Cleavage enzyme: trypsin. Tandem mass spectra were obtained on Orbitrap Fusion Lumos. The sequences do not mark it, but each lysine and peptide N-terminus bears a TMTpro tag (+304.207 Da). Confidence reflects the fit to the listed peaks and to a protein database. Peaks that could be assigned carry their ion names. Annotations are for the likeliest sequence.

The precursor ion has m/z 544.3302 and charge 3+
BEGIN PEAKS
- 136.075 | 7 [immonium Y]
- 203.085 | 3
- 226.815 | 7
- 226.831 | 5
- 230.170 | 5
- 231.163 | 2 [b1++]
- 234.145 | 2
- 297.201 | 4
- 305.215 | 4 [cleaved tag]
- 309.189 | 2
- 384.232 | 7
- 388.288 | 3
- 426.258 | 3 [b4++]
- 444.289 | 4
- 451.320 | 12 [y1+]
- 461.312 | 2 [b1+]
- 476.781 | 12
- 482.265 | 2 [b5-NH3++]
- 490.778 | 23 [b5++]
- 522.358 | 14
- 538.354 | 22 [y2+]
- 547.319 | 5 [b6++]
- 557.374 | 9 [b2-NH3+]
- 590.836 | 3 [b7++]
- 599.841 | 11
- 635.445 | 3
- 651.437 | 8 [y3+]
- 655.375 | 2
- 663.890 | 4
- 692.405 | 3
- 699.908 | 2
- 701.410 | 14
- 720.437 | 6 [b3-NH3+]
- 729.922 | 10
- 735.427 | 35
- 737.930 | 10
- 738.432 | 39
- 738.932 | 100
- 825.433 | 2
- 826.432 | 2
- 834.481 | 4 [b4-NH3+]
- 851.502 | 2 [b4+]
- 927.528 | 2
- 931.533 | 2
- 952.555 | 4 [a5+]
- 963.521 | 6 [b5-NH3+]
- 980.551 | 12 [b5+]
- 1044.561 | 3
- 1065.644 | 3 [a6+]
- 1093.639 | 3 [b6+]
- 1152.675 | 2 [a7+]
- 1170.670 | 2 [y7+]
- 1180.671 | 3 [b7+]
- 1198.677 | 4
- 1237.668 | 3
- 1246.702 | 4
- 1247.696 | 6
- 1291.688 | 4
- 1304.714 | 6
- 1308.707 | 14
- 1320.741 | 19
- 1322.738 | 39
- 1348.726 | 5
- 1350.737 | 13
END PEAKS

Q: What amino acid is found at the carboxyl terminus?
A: That is lysine (K).

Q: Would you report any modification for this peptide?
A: No, none.

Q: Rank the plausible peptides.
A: RIYNEISK
How sure: very strong, 99%

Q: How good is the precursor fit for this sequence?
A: The computed m/z is 544.3306; the error is therefore -0.7 ppm.

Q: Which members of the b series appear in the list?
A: b1, b4, b5, b6 and b7.

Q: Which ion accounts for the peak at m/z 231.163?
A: The peak at m/z 231.163 belongs to b1++, i.e. the first residue (R), charge 2+.